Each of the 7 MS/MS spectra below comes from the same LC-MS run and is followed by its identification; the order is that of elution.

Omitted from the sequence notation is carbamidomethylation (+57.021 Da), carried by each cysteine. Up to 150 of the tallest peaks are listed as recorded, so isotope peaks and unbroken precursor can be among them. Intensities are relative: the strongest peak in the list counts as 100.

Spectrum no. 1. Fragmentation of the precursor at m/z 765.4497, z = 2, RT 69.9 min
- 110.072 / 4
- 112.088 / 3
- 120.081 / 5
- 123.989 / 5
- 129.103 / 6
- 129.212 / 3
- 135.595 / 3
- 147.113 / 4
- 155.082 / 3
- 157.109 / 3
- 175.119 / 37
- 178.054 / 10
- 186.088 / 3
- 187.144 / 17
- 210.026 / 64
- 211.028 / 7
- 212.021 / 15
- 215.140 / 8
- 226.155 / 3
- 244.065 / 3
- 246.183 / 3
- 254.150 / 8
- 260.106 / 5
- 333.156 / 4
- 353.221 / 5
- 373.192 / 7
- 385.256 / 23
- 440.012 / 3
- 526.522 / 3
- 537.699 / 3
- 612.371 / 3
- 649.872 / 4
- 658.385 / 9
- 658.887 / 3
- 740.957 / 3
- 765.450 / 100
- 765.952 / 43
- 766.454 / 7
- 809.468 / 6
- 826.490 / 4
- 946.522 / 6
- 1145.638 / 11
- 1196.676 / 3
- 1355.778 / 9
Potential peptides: {"TLPGVVHGVREPLR": "90%"}
Modifications: none; Calculated monoisotopic mass: 1528.8838 Da; Order not shown by the fragments: T1-L2, P3-H7, G8-E11, P12-L13
Fragment assignments: 110.07 -> imm. H | 112.09 -> imm. R-NH3 | 155.08 -> int(PG) | 157.11 -> y1-H2O | 175.12 -> y1 | 187.14 -> a2 | 215.14 -> b2 | 254.15 -> int(PGV) | 353.22 -> int(PGVV) | 385.26 -> y3 | 649.87 -> y12-NH3++ | 658.39 -> y12++ | 658.89 -> y12++ iso1 | 765.45 -> prec++ | 765.95 -> prec++ iso1 | 766.45 -> prec++ iso2 | 809.47 -> y7-NH3 | 826.49 -> y7 | 946.52 -> y8-NH3 | 1145.64 -> b11 | 1355.78 -> b13

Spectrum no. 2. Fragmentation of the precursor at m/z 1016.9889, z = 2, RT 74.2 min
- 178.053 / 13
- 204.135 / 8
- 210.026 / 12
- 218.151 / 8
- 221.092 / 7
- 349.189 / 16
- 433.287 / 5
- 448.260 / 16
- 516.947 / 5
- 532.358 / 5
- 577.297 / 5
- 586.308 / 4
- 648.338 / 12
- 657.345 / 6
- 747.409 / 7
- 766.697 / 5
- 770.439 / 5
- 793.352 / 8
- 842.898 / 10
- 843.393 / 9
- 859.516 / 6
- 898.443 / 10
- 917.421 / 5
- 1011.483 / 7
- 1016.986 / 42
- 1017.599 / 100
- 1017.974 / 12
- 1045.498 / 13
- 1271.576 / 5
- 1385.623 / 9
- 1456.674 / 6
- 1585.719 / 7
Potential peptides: {"CVDKREEMTHVAEVMAK": "90%"}
Modifications: only the fixed ones; Calculated monoisotopic mass: 2031.9540 Da; Order not shown by the fragments: C1-E7, M8-H10, A16-K17
Fragment assignments: 218.15 -> y2 | 349.19 -> y3 | 448.26 -> y4 | 577.30 -> y5 | 648.34 -> y6 | 747.41 -> y7 | 793.35 -> b13++ | 842.90 -> b14++ | 843.39 -> b14++ iso1 | 917.42 -> b7 | 1016.99 -> prec++ | 1385.62 -> b11 | 1456.67 -> b12 | 1585.72 -> b13

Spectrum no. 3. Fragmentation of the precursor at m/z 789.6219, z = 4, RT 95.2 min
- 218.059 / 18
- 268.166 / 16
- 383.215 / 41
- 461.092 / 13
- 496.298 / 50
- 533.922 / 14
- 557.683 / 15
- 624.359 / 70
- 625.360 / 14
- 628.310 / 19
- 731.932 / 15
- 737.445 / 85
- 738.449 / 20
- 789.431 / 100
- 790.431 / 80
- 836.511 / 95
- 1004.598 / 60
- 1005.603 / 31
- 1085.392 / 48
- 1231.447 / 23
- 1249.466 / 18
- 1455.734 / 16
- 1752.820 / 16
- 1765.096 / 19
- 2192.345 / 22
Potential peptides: {"CGEDGHTNDVYFEGKEQANPAVLQLAHR": "90%"}
Modifications: only the fixed ones; Calculated monoisotopic mass: 3154.4527 Da; Order not shown by the fragments: C1-G2, E3-V10, Y11-N19, P20-A21, A26-R28
Fragment assignments: 218.06 -> b2 | 268.17 -> int(PAV) | 383.22 -> y3 | 496.30 -> y4 | 624.36 -> y5 | 625.36 -> y5 iso1 | 737.45 -> y6 | 738.45 -> y6 iso1 | 836.51 -> y7 | 1004.60 -> y9 | 1005.60 -> y9 iso1 | 1085.39 -> b10

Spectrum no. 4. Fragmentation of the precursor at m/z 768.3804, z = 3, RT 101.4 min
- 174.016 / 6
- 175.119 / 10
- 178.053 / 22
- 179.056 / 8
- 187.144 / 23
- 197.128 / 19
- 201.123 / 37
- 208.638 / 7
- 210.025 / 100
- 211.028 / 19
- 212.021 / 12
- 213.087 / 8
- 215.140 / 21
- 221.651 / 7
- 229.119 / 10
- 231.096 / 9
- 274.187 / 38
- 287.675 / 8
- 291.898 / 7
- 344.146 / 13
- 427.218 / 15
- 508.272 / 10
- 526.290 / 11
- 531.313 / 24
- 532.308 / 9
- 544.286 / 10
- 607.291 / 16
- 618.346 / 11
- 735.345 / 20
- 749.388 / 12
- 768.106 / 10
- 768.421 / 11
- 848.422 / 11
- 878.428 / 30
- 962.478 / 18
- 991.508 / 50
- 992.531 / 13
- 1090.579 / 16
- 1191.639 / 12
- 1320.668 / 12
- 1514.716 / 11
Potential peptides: {"DIDVKRNEEELNIQMSDVR": "90%"}
Modifications: none; Calculated monoisotopic mass: 2302.1223 Da; Order not shown by the fragments: D1-I2, V4-L11, M15-D17
Fragment assignments: 175.12 -> y1 | 201.12 -> a2 | 229.12 -> b2 | 274.19 -> y2 | 344.15 -> b3 | 607.29 -> y5 | 735.35 -> y6 | 848.42 -> y7 | 962.48 -> y8
Probable co-eluting peptide: LTETVLEMSPTSVK/2 at m/z 767.91, with 215.14 -> b2 | 531.31 -> y5 | 618.35 -> y6 | 749.39 -> y7 | 878.43 -> y8 | 991.51 -> y9 | 1090.58 -> y10 | 1320.67 -> y12

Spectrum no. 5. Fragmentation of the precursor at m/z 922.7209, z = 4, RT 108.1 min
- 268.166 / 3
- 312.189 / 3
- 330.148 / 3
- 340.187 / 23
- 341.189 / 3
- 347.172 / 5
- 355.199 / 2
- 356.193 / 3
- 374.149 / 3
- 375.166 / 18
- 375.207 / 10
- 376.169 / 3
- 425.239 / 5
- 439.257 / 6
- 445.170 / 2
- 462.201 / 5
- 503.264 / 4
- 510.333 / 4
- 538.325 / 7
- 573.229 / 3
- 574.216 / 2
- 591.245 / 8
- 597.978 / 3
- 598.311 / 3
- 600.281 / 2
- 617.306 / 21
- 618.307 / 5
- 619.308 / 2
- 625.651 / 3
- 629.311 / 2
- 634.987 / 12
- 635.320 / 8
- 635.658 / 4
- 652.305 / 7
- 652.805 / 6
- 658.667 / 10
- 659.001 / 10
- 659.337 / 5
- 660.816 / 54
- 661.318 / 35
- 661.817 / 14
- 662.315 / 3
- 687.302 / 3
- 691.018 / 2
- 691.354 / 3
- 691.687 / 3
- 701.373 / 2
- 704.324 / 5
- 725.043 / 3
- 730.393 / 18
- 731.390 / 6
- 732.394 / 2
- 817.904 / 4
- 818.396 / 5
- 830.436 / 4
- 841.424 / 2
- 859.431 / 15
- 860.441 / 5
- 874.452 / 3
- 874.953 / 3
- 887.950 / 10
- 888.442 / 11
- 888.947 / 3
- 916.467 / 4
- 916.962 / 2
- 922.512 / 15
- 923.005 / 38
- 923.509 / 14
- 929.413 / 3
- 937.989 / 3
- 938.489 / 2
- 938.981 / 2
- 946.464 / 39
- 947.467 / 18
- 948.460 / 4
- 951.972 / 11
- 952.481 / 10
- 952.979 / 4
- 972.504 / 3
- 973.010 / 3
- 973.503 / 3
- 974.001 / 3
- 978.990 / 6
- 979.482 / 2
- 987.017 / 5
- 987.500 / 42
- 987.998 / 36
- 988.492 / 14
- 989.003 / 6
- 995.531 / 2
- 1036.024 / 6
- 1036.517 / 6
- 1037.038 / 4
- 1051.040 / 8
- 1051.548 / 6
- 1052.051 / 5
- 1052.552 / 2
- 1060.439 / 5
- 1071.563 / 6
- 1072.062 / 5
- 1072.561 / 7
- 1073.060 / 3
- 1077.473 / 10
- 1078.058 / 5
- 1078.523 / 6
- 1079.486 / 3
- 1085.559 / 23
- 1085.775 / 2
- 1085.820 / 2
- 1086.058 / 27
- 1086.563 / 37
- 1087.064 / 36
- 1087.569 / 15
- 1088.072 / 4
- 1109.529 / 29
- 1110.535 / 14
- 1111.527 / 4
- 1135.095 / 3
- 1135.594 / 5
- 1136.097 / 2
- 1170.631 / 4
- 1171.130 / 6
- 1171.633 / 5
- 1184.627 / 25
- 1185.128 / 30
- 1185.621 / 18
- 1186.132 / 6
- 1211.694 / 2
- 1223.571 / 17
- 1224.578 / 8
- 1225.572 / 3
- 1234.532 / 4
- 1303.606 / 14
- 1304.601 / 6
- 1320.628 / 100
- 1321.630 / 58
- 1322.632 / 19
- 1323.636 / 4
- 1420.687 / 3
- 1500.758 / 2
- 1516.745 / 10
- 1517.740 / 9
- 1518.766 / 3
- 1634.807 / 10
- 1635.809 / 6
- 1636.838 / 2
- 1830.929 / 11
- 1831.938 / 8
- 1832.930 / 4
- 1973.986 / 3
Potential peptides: {"VVPELPEKYRPHQNGIDQAPVPNYSEINQMPK": "99%"}
Modifications: none; Calculated monoisotopic mass: 3686.8515 Da; Order not shown by the fragments: V1-E4, P6-D17, M30-K32
Fragment assignments: 268.17 -> int(APV) | 340.19 -> int(PEL) | 341.19 -> int(PEL) iso1 | 355.20 -> int(PEK) | 356.19 -> int(INQ) | 374.15 -> int(NQM) | 375.17 -> int(PNY) | 375.21 -> y3 | 376.17 -> int(PNY) iso1 | 425.24 -> b4 | 439.26 -> int(VPEL) | 462.20 -> int(PNYS) | 503.26 -> y4 | 538.33 -> b5 | 591.25 -> int(PNYSE) | 600.28 -> y5-NH3 | 617.31 -> y5 | 618.31 -> y5 iso1 | 619.31 -> y5 iso2 | 652.31 -> y11-NH3++ | 652.81 -> y11-NH3++ iso1 | 660.82 -> y11++ | 661.32 -> y11++ iso1 | 661.82 -> y11++ iso2 | 662.32 -> y11++ iso3 | 704.32 -> int(PNYSEI) | 730.39 -> y6 | 731.39 -> y6 iso1 | 732.39 -> y6 iso2 | 841.42 -> y7-H2O | 859.43 -> y7 | 860.44 -> y7 iso1 | 946.46 -> y8 | 947.47 -> y8 iso1 | 987.02 -> b17++ | 1051.04 -> b18++ | 1051.55 -> b18++ iso1 | 1052.05 -> b18++ iso2 | 1052.55 -> b18++ iso3 | 1078.06 -> b19-NH3++ | 1109.53 -> y9 | 1110.54 -> y9 iso1 | 1135.10 -> b20++ | 1135.59 -> b20++ iso1 | 1136.10 -> b20++ iso2 | 1184.63 -> b21++ | 1185.13 -> b21++ iso1 | 1185.62 -> b21++ iso2 | 1186.13 -> b21++ iso3 | 1223.57 -> y10 | 1224.58 -> y10 iso1 | 1225.57 -> y10 iso2 | 1303.61 -> y11-NH3 | 1304.60 -> y11-NH3 iso1 | 1320.63 -> y11 | 1321.63 -> y11 iso1 | 1322.63 -> y11 iso2 | 1323.64 -> y11 iso3 | 1516.75 -> y13 | 1517.74 -> y13 iso1

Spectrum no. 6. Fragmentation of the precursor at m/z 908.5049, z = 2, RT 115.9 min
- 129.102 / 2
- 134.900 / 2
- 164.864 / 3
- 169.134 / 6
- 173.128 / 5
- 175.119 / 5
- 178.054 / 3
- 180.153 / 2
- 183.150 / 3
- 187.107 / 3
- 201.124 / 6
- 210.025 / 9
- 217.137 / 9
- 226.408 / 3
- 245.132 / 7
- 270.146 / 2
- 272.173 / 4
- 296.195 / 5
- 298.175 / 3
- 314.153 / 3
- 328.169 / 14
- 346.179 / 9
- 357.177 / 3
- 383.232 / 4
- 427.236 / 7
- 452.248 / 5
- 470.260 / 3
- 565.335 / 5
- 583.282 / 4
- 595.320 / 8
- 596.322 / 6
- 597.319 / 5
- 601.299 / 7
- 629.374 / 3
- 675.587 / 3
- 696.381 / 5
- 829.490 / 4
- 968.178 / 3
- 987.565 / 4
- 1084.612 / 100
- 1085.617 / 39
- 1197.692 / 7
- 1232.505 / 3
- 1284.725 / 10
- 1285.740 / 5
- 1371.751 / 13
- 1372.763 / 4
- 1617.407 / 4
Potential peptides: {"LMTVSSLPGTTVAVNAVR": "99%"}
Modifications: none; Calculated monoisotopic mass: 1814.9924 Da; Order not shown by the fragments: L1-M2, G9-T10, T11-V12, A13-V17
Fragment assignments: 173.13 -> int(TV-CO) | 175.12 -> y1 | 187.11 -> int(VS) | 201.12 -> int(TV) | 217.14 -> a2 | 245.13 -> b2 | 298.18 -> int(SLP) | 328.17 -> b3-H2O | 346.18 -> b3 | 357.18 -> int(PGTT) | 427.24 -> b4-H2O | 601.30 -> b6-H2O | 629.37 -> y6 | 829.49 -> y8 | 987.57 -> y10 | 1084.61 -> y11 | 1085.62 -> y11 iso1 | 1197.69 -> y12 | 1284.73 -> y13 | 1371.75 -> y14 | 1372.76 -> y14 iso1

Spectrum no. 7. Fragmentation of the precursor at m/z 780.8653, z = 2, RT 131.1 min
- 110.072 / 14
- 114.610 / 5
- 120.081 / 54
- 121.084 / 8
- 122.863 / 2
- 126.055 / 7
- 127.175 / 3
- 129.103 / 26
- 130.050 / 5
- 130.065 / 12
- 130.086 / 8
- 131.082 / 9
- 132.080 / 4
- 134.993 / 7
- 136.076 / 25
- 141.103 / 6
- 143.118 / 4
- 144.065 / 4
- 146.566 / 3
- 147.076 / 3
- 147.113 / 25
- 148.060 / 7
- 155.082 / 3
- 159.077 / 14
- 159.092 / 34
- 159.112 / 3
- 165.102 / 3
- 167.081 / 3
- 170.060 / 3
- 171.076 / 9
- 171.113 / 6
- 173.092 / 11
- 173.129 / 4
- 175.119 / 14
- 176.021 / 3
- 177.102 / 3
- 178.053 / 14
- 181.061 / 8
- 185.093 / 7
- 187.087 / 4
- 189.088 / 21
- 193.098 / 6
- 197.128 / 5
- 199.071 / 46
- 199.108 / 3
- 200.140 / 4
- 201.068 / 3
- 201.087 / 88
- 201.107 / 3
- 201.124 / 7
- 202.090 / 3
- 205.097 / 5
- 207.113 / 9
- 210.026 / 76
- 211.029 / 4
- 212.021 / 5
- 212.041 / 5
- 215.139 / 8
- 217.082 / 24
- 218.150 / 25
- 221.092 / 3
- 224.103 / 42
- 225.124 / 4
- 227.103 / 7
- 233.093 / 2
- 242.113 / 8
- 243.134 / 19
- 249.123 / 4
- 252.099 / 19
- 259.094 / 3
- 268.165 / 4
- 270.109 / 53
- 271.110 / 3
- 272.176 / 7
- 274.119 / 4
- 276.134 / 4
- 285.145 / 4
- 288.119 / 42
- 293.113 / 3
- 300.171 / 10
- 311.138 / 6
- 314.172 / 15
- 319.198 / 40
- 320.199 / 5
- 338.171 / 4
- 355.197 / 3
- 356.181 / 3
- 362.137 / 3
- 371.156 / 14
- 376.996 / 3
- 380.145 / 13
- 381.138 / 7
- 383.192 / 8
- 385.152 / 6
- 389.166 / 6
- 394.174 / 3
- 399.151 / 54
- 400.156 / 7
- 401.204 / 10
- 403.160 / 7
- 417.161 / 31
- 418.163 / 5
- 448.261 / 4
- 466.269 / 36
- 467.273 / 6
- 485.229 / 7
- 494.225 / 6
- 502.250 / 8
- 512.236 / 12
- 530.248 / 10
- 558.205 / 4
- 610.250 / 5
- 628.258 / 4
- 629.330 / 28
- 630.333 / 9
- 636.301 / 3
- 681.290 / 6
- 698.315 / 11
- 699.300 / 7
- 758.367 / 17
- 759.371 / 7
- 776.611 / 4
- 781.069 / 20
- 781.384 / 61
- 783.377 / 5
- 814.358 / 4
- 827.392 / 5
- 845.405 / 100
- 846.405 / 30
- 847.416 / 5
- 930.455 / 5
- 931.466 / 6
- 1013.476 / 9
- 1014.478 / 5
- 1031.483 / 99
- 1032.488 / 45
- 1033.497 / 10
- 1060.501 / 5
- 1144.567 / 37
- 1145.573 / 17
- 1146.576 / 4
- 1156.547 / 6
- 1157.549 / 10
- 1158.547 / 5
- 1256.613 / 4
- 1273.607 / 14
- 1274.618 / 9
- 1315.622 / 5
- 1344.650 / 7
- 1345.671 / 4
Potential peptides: {"ESAELWSEYFTAK": "99%"}
Modifications: none; Calculated monoisotopic mass: 1559.7144 Da; Order not shown by the fragments: E1-S2
Fragment assignments: 120.08 -> imm. F | 121.08 -> imm. F iso1 | 129.10 -> y1-H2O | 130.09 -> y1-NH3 | 131.08 -> int(SA-CO) | 136.08 -> imm. Y | 147.11 -> y1 | 155.08 -> int(TA-H2O) | 159.08 -> int(SA) | 159.09 -> imm. W | 173.09 -> int(TA) | 189.09 -> a2 | 199.07 -> b2-H2O | 200.14 -> y2-H2O | 201.09 -> int(AE) | 201.12 -> y2-NH3 | 202.09 -> int(AE) iso1 | 215.14 -> int(EL-CO) | 217.08 -> b2 | 218.15 -> y2 | 225.12 -> int(EL-H2O) | 243.13 -> int(EL) | 249.12 -> int(FT) | 270.11 -> b3-H2O | 271.11 -> b3-H2O iso1 | 272.18 -> int(LW-CO) | 274.12 -> int(WS) | 288.12 -> b3 | 293.11 -> int(EY) | 300.17 -> int(LW) | 311.14 -> int(YF) | 314.17 -> int(AEL) | 319.20 -> y3 | 320.20 -> y3 iso1 | 362.14 -> int(SEY-H2O) | 380.15 -> int(SEY) | 385.15 -> int(WSE-H2O) | 389.17 -> a4 | 399.15 -> b4-H2O | 400.16 -> b4-H2O iso1 | 401.20 -> int(SAEL) | 403.16 -> int(WSE) | 417.16 -> b4 | 418.16 -> b4 iso1 | 466.27 -> y4 | 467.27 -> y4 iso1 | 502.25 -> a5 | 512.24 -> b5-H2O | 530.25 -> b5 | 629.33 -> y5 | 630.33 -> y5 iso1 | 698.32 -> b6-H2O | 758.37 -> y6 | 759.37 -> y6 iso1 | 827.39 -> y7-H2O | 845.41 -> y7 | 846.41 -> y7 iso1 | 847.42 -> y7 iso2 | 1013.48 -> y8-H2O | 1014.48 -> y8-H2O iso1 | 1031.48 -> y8 | 1032.49 -> y8 iso1 | 1033.50 -> y8 iso2 | 1144.57 -> y9 | 1145.57 -> y9 iso1 | 1146.58 -> y9 iso2 | 1273.61 -> y10 | 1274.62 -> y10 iso1 | 1344.65 -> y11

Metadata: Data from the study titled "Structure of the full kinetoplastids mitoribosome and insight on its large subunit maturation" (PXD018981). The study covers Leishmania tarentolae and Trypanosoma cruzi cruzi. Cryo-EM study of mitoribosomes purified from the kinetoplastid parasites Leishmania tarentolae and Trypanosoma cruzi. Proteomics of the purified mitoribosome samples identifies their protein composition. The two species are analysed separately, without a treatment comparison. Proteolysis: trypsin. Acquisition details: instrument Q Exactive, fragmentation HCD.